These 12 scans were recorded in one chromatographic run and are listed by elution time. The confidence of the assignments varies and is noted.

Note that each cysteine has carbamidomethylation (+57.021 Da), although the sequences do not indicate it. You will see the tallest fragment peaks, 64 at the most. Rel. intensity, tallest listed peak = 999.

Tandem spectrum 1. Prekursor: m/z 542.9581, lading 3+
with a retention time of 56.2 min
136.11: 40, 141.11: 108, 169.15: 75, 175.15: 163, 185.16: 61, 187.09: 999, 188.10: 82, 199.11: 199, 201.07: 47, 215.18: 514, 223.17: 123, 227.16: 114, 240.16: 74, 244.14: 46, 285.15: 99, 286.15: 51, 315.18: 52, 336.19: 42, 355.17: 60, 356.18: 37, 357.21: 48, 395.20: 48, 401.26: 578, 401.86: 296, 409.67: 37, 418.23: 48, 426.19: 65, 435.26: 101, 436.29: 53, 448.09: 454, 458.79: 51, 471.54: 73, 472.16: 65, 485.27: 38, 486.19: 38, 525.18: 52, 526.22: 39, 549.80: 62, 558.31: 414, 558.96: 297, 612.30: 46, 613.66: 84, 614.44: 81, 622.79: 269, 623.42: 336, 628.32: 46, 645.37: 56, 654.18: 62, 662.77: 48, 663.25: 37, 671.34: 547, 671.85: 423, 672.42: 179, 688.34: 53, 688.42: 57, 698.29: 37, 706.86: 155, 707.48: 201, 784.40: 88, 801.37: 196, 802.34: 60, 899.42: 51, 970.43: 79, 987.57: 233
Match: DVAPEKADLPRPYR (99%)
Backbone bonds with an ion: 11 of 13; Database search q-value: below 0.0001; Precursor neutral mass: 1625.852 Da
Fragment ions:
y(1): 175.15
y(3): 435.26
y(5): 688.42
y(6): 801.37
y(6)²⁺: 401.26
y(7)²⁺: 458.79
y(8): 987.57
y(9)²⁺: 558.31
y(10)²⁺: 622.79
y(11)²⁺: 671.34
y(11)³⁺: 448.09
y(12)²⁺: 706.86
b(2): 215.18
b(12)²⁺: 645.37
y(3)-NH3: 418.23
y(6)-NH3: 784.40
a(2): 187.09
Y immonium: 136.11
y(6) iso1: 802.34

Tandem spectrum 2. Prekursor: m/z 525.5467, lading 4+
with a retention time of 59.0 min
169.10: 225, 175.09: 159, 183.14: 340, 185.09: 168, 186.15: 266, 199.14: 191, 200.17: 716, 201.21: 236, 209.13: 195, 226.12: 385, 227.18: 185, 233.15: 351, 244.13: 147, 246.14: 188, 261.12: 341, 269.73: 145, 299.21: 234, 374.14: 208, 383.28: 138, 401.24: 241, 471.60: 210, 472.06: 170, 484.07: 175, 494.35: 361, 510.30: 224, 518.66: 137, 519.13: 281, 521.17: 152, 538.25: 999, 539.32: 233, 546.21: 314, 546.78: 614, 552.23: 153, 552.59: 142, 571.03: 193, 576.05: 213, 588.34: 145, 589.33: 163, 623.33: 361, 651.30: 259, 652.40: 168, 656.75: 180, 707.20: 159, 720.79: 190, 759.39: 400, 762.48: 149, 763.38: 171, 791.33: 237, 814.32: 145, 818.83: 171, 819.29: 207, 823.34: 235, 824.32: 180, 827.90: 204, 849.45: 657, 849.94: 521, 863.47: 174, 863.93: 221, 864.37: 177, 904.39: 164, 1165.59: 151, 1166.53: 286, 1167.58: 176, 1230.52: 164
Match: RLMHIHENRPGVLTALNK (99%)
Backbone bonds with an ion: 8 of 17; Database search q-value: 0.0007; Precursor neutral mass: 2098.158 Da
Fragment ions:
y(2): 261.12
y(3): 374.14
y(5): 546.21
y(15)²⁺: 849.94
b(3): 401.24
b(4): 538.25
b(4)²⁺: 269.73
b(5): 651.30
b(12)²⁺: 720.79
b(14)²⁺: 827.90
b(14)³⁺: 552.59
b(15)²⁺: 863.93
y(2)-NH3: 244.13
y(11)-NH3: 1165.59
b(3)-H2O: 383.28
a(4): 510.30
a(5): 623.33
b(4) iso1: 539.32

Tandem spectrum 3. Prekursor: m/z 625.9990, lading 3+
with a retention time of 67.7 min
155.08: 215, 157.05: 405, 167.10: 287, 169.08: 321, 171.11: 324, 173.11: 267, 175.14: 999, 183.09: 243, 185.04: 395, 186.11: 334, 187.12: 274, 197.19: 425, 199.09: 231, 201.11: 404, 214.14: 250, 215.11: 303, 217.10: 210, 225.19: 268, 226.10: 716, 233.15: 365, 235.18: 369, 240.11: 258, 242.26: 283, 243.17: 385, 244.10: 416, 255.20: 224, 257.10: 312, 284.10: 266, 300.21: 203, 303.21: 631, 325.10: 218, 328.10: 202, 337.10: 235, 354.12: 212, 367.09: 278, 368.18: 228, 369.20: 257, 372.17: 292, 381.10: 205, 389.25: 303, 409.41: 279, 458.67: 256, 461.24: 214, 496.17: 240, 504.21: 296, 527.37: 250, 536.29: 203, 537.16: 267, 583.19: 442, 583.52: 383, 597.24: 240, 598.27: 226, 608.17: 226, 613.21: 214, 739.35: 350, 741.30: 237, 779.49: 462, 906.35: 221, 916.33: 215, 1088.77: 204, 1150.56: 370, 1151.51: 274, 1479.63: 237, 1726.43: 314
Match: AGLENQLPHHFKDTLR (99%)
Backbone bonds with an ion: 10 of 15; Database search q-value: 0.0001; Precursor neutral mass: 1874.975 Da
Fragment ions:
y(1): 175.14
y(3): 389.25
y(4): 504.21
y(6): 779.49
y(8)²⁺: 527.37
y(9): 1150.56
y(14)³⁺: 583.52
b(3): 242.26
b(5)²⁺: 243.17
b(6): 613.21
y(1)-H2O: 157.05
y(3)-NH3: 372.17
a(3): 214.14
y(9) iso1: 1151.51

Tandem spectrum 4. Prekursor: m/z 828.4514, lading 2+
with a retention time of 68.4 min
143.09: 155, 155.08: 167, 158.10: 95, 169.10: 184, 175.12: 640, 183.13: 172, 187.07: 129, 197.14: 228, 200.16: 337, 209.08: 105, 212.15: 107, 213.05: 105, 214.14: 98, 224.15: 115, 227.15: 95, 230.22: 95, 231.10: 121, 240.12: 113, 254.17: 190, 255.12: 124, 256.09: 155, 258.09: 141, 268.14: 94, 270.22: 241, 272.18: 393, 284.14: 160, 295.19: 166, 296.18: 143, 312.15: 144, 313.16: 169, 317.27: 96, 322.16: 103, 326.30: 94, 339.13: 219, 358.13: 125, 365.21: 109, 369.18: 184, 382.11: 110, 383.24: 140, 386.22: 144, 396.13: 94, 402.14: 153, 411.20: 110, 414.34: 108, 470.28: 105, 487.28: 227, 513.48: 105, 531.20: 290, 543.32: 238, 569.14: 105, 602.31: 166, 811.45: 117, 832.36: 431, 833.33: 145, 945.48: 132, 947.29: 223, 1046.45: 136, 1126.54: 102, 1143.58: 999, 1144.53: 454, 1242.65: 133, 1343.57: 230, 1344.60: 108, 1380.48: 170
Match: AKITVPVDATEEQVR (99%)
Backbone bonds with an ion: 10 of 14; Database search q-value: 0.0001; Precursor neutral mass: 1654.888 Da
Fragment ions:
y(1): 175.12
y(3): 402.14
y(4): 531.20
y(7): 832.36
y(8): 947.29
y(9): 1046.45
y(10): 1143.58
y(11): 1242.65
y(12): 1343.57
b(2): 200.16
b(3): 313.16
b(4): 414.34
b(5): 513.48
y(1)-NH3: 158.10
y(2)-H2O: 256.09
y(10)-NH3: 1126.54
b(2)-NH3: 183.13
b(3)-H2O: 295.19
b(4)-H2O: 396.13
a(4): 386.22
y(7) iso1: 833.33
y(10) iso1: 1144.53
y(12) iso1: 1344.60

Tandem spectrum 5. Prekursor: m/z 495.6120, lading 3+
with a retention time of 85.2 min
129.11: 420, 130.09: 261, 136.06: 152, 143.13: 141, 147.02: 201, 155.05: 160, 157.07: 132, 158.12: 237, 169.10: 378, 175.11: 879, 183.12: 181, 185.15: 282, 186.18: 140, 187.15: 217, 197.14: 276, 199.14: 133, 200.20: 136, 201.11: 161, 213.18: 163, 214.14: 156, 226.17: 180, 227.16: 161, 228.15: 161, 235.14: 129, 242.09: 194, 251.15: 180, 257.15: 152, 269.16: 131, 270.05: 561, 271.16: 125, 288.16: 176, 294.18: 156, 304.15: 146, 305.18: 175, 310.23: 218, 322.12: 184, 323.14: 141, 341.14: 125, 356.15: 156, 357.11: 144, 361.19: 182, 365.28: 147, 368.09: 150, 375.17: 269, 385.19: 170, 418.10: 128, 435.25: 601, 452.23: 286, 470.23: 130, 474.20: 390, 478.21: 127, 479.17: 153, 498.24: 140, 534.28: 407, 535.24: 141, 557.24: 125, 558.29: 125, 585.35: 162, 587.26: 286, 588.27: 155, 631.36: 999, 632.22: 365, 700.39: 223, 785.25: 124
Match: KAGQLSPGDPVLFR (99%)
Backbone bonds with an ion: 10 of 13; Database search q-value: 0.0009; Precursor neutral mass: 1483.814 Da
Fragment ions:
y(1): 175.11
y(2): 322.12
y(3): 435.25
y(4): 534.28
y(5): 631.36
b(2): 200.20
b(3): 257.15
b(3)²⁺: 129.11
b(4): 385.19
b(5): 498.24
b(6): 585.35
y(1)-H2O: 157.07
y(2)-H2O: 304.15
y(2)-NH3: 305.18
b(2)-NH3: 183.12
y(4) iso1: 535.24
y(5) iso1: 632.22

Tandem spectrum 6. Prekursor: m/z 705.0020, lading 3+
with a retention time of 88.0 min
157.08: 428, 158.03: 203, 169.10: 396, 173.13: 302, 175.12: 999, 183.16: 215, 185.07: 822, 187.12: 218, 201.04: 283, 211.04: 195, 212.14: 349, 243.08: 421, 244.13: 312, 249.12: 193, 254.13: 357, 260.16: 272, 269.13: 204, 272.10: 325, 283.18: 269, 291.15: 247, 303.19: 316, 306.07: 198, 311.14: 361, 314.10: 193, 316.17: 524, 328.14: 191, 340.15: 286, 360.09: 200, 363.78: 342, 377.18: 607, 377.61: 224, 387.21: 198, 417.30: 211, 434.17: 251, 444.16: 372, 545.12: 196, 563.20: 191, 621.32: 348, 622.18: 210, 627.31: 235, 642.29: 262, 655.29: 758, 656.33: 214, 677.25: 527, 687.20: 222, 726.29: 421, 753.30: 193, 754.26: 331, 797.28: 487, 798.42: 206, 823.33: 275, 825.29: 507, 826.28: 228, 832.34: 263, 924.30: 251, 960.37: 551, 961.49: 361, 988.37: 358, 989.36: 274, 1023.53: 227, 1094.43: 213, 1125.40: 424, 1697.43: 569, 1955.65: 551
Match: TWRPNVAYFEGDNEMKR (99%)
Backbone bonds with an ion: 10 of 16; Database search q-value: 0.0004; Precursor neutral mass: 2111.984 Da
Fragment ions:
y(1): 175.12
y(2): 303.19
y(3): 434.17
y(4): 563.20
y(5): 677.25
y(9): 1125.40
b(3): 444.16
b(5): 655.29
b(5)²⁺: 328.14
b(6): 754.26
b(6)²⁺: 377.61
b(7): 825.29
b(8): 988.37
y(1)-H2O: 157.08
y(4)-H2O: 545.12
a(2): 260.16
a(5): 627.31
a(6): 726.29
b(5) iso1: 656.33
b(7) iso1: 826.28
b(8) iso1: 989.36

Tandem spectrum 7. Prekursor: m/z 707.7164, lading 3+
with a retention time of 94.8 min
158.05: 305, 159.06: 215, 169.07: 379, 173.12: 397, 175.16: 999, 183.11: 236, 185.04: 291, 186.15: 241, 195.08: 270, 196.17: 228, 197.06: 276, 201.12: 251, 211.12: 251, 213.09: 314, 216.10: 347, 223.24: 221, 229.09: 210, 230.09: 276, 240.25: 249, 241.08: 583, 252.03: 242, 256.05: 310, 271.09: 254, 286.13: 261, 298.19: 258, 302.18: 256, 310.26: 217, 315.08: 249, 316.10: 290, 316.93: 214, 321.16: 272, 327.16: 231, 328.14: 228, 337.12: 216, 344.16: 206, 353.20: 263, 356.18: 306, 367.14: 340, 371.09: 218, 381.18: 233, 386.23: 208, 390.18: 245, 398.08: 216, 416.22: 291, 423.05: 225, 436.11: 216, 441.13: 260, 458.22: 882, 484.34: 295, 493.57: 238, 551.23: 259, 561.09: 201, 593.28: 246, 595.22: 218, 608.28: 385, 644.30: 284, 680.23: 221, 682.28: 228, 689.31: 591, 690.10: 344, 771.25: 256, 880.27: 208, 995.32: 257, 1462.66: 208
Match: GQKVTIHGWAYGIHDGLLR (45%)
Precursor neutral mass: 2120.127 Da
Fragment ions:
y(1): 175.16
y(3)²⁺: 201.12
y(4): 458.22
y(6)²⁺: 356.18
y(8): 880.27
y(2)-NH3: 271.09
b(2)-NH3: 169.07
a(2): 158.05
a(3): 286.13

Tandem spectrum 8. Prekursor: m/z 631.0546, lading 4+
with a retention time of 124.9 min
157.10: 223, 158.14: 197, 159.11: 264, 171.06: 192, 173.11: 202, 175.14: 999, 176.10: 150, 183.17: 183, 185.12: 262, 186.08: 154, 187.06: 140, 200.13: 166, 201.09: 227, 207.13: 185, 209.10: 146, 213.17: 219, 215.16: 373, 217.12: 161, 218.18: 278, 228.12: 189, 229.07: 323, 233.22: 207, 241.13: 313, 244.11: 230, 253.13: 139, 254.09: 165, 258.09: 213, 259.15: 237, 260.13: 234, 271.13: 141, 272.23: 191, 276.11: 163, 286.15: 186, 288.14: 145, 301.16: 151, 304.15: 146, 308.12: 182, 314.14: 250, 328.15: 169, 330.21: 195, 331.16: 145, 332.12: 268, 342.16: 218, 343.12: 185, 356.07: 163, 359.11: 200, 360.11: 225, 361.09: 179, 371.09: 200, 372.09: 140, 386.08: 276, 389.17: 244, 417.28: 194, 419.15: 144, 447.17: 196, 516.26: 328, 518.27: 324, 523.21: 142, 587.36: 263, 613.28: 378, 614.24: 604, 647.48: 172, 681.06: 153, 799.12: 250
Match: SAELLDTMAHDYRQLYQHMAK (90%)
Backbone bonds with an ion: 5 of 20; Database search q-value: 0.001; Precursor neutral mass: 2520.189 Da
Fragment ions:
y(2): 218.18
y(3)²⁺: 175.14
y(5): 614.24
b(2): 159.11
b(3): 288.14

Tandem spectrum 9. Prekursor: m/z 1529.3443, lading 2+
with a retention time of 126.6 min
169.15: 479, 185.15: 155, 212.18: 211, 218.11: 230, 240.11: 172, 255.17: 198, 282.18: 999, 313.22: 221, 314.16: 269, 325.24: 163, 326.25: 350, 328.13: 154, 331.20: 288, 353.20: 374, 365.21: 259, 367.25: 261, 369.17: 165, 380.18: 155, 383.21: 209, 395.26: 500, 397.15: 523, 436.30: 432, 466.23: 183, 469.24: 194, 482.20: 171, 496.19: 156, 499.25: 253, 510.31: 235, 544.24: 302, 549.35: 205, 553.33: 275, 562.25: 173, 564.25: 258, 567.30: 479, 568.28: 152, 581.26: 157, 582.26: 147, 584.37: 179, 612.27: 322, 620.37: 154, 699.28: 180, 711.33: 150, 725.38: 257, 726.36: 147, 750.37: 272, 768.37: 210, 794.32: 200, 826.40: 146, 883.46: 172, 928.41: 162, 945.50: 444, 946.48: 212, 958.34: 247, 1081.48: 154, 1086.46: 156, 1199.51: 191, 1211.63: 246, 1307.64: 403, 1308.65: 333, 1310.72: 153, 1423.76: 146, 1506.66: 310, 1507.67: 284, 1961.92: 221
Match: KMAPALLTGNTIVIKPSEFTPNNAIAFAK (99%)
Backbone bonds with an ion: 16 of 28; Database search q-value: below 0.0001; Precursor neutral mass: 3056.674 Da
Fragment ions:
y(2): 218.11
y(3): 365.21
y(4): 436.30
y(5): 549.35
y(6): 620.37
y(9): 945.50
y(14): 1506.66
b(3): 331.20
b(5): 499.25
b(6): 612.27
b(7): 725.38
b(8): 826.40
b(9): 883.46
b(12): 1211.63
b(13): 1310.72
b(14): 1423.76
y(9)-NH3: 928.41
b(3)-H2O: 313.22
b(3)-NH3: 314.16
b(5)-NH3: 482.20
b(11)-NH3: 1081.48
a(6): 584.37
b(7) iso1: 726.36
y(9) iso1: 946.48
y(14) iso1: 1507.67

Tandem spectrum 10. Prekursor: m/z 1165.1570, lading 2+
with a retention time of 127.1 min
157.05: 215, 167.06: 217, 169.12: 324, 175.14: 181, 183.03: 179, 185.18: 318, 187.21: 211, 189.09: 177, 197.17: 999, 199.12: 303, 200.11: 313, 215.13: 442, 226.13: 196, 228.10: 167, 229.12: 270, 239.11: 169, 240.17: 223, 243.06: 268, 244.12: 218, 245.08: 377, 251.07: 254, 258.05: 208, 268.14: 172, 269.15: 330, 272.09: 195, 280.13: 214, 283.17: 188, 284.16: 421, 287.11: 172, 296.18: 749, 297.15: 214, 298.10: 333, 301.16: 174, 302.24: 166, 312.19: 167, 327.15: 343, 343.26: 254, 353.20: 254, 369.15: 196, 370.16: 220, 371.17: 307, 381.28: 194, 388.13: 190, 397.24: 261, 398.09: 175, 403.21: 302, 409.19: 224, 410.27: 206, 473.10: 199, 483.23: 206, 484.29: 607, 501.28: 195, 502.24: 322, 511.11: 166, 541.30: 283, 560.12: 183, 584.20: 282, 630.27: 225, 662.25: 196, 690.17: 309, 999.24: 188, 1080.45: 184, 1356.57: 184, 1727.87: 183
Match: AKSTLTPVVISNMDEIKELIK (90%)
Backbone bonds with an ion: 7 of 20; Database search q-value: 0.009; Precursor neutral mass: 2328.299 Da
Fragment ions:
y(4): 502.24
y(5): 630.27
y(15): 1727.87
b(2): 200.11
b(3): 287.11
b(4): 388.13
b(5): 501.28
b(2)-NH3: 183.03
b(3)-H2O: 269.15
b(4)-H2O: 370.16
b(4)-NH3: 371.17
b(5)-H2O: 483.23
b(5)-NH3: 484.29
b(6)-H2O: 584.20

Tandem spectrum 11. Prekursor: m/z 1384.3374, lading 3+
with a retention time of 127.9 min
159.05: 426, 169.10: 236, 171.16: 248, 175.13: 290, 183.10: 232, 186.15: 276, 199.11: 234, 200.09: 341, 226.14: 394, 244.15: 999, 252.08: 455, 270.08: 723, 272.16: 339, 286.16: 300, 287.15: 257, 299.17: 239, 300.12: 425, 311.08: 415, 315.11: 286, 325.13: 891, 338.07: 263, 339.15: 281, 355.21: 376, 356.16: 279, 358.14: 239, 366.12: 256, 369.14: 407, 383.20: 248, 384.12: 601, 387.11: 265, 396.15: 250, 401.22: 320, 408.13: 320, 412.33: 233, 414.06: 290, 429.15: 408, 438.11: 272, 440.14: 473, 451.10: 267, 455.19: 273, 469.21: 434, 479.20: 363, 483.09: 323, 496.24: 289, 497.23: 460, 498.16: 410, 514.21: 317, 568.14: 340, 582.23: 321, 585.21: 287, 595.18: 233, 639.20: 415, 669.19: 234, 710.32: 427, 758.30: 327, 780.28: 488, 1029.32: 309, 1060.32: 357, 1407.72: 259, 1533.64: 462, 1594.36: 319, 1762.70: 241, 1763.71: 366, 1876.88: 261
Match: LGGNGDVWLNANEYPTAVEFQLTQQTLNRYPECQPK (60%)
Precursor neutral mass: 4149.990 Da
Fragment ions:
y(2): 244.15
y(6): 758.30
y(12): 1533.64
y(14): 1762.70
y(31)²⁺: 1876.88
b(2): 171.16
b(6): 514.21
y(2)-H2O: 226.14
b(4)-NH3: 325.13
b(6)-H2O: 496.24
b(6)-NH3: 497.23
b(7)-H2O: 595.18
a(3): 200.09
a(7): 585.21
W immonium: 159.05

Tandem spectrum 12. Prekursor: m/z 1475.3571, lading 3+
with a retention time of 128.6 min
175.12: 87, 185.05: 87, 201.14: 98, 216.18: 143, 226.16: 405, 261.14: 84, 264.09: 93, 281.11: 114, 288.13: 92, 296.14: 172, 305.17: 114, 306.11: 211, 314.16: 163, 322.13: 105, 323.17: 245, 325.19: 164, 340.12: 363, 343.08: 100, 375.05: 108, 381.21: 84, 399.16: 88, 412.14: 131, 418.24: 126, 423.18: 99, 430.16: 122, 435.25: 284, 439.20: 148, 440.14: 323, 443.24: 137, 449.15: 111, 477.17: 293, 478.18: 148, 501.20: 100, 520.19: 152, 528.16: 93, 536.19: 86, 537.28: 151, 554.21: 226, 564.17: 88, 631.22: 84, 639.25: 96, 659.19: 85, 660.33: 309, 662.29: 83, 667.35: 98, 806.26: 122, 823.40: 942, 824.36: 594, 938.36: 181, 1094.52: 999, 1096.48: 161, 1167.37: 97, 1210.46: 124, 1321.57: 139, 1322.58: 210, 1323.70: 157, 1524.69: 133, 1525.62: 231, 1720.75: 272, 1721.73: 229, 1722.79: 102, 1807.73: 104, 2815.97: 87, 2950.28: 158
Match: NPQVDIAEDNAFFPSEYSLSQYTSPVSDLDGVDYPKPYR (90%)
Backbone bonds with an ion: 16 of 38; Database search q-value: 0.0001; Precursor neutral mass: 4423.049 Da
Fragment ions:
y(1): 175.12
y(3): 435.25
y(5): 660.33
y(6): 823.40
y(6)²⁺: 412.14
y(7): 938.36
y(9): 1094.52
y(11): 1322.58
y(11)²⁺: 662.29
y(13): 1524.69
y(15): 1720.75
y(16): 1807.73
b(3): 340.12
b(4): 439.20
b(5): 554.21
b(6): 667.35
b(10): 1096.48
b(11): 1167.37
y(3)-NH3: 418.24
b(3)-H2O: 322.13
b(3)-NH3: 323.17
b(5)-H2O: 536.19
b(5)-NH3: 537.28
a(6): 639.25
y(6) iso1: 824.36
y(11) iso1: 1323.70

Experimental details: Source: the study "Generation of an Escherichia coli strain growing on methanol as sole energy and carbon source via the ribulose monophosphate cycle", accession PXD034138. The sample material stems from Escherichia coli. Conditions of this sample: material: cells. The enzyme used for digestion was trypsin. Note that the instrument was Orbitrap Fusion Lumos. Fragments were measured at unit resolution, so match them within 0.5 m/z.